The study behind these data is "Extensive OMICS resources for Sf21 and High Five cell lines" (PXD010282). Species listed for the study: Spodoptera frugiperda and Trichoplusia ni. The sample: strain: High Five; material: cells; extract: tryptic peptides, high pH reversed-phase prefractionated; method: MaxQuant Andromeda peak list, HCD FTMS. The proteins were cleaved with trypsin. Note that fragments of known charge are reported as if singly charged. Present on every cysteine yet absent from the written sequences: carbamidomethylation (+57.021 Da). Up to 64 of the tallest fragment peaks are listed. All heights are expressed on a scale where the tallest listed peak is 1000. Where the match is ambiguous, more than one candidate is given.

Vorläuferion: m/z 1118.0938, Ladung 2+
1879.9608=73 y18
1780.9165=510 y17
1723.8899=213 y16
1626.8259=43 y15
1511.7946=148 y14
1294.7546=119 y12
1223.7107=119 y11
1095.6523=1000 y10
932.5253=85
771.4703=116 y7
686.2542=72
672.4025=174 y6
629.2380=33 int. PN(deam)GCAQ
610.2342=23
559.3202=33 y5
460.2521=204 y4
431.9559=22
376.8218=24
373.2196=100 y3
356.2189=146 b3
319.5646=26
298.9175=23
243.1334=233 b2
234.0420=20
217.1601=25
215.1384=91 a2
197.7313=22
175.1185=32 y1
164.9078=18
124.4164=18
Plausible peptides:
- ELIVGPN(deam)GCAQPQVVIVSPTR (confidence 0.99)
PTMs: deamidation on N7
Chemical formula: C97H163N27O31S
Explained intensity: 90%
Backbone bonds with an ion: 15 of 20
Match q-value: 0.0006
From protein: RNA helicase (LOC113495046, A0A7E5VM76)
Observed mass: 2234.173 Da